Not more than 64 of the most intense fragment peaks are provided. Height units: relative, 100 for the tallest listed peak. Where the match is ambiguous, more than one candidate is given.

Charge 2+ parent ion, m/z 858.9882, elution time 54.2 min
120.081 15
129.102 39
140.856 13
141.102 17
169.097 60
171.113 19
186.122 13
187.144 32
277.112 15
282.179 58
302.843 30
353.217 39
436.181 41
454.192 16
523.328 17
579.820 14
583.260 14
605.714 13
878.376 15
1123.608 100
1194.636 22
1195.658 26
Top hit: APLQLYASALVFAPQK
Certainty: very low
Neutral mass: 1715.962 Da
Peak annotations: 1194.636: y11 | 169.097: b2 +AP | 282.179: b3 +L | 523.328: b5 +QL | 129.102: y1-18 | 141.102: a2 | 120.081: F immonium

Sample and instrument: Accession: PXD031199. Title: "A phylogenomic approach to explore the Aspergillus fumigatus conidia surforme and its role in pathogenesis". Sample conditions: material: conidial surface peptides (trypsin shaving); medium: potato dextrose agar. The protein sample was treated with trypsin for digestion. These spectra were measured on Q Exactive HF.